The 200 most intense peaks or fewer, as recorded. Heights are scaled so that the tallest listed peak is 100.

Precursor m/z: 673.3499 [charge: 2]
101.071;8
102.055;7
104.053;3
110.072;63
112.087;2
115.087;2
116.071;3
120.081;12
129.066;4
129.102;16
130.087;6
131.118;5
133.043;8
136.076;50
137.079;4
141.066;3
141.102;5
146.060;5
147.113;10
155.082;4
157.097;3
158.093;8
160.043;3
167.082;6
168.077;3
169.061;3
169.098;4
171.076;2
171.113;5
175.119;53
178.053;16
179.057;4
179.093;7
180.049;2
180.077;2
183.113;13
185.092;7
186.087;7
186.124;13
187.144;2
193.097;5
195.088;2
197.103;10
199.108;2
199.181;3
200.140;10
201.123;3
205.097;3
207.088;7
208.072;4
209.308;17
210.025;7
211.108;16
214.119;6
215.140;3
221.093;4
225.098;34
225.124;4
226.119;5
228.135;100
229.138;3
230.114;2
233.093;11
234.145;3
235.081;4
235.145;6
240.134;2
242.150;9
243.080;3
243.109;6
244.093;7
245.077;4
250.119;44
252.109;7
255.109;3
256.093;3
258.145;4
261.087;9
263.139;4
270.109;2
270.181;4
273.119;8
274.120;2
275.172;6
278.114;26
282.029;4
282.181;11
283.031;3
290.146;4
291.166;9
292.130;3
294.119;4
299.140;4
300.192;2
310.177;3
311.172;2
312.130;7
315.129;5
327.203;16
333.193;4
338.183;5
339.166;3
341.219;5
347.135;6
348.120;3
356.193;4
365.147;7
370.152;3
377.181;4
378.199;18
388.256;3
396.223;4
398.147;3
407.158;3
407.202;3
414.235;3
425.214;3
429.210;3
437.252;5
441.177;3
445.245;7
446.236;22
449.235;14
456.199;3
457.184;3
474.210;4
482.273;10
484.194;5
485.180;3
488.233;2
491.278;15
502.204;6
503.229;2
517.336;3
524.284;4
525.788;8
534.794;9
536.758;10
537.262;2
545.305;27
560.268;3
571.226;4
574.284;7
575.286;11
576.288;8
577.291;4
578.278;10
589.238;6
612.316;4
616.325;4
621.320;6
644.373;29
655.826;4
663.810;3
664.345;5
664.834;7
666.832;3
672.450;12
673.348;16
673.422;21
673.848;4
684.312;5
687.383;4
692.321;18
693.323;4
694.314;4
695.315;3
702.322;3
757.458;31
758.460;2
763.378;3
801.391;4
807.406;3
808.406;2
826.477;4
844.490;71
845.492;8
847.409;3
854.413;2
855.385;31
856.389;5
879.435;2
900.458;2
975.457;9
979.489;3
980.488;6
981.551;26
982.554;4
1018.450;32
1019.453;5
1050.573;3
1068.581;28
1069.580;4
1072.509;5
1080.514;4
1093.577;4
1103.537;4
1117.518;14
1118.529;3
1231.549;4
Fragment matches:
  110.072 imm H
  112.087 imm R-NH3
  129.102 int VG-CO
  136.076 imm Y
  137.079 imm Y+i
  157.097 int VG
  158.093 y(1)-NH3
  175.119 y(1)
  183.113 int SL-H2O
  197.103 int SH-CO
  201.123 int SL
  207.088 int SH-H2O
  225.098 int SH
  250.119 a(2)
  261.087 b(2)-NH3
  273.119 y(2)-NH3
  274.120 y(2)-NH3+i
  278.114 b(2)
  282.181 int SLV-H2O
  290.146 y(2)
  294.119 int SHS-H2O
  300.192 int SLV
  312.130 int SHS
  338.183 int HSL
  347.135 b(3)-H2O
  348.120 b(3)-NH3
  365.147 b(3)
  414.235 y(8)-NH3^2
  425.214 int SHSL
  429.210 y(4)-NH3
  437.252 int HSLV
  446.236 y(4)
  474.210 a(4)
  482.273 y(9)-H2O^2
  484.194 b(4)-H2O
  485.180 b(4)-NH3
  491.278 y(9)^2
  502.204 b(4)
  525.788 y(10)-H2O^2
  534.794 y(10)^2
  545.305 y(5)
  571.226 b(5)-H2O
  589.238 b(5)
  616.325 y(11)^2
  644.373 y(6)
  664.345 prec-H2O^2
  664.834 prec-NH3^2
  673.348 prec^2
  673.848 prec^2+i
  684.312 b(6)-H2O
  702.322 b(6)
  757.458 y(7)
  758.460 y(7)+i
  801.391 b(7)
  826.477 y(8)-H2O
  844.490 y(8)
  845.492 y(8)+i
  900.458 b(8)
  981.551 y(9)
  982.554 y(9)+i
  1050.573 y(10)-H2O
  1068.581 y(10)
  1069.580 y(10)+i
Interpretation: NYSHSLVVGVDR, 0.99
Error: +4.9 ppm; Intensity explained: 47%; Measured neutral mass: 1344.685 Da; Order not fixed by the main ion series: G9-V10

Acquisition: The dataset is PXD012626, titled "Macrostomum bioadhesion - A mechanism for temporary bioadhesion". The biological source of the sample is Macrostomum lignano. Sample details: strain: DV1; material: tail tissue; extract: deglycosylated. The protease here was trypsin. Instrument: Q Exactive (fragmentation by HCD).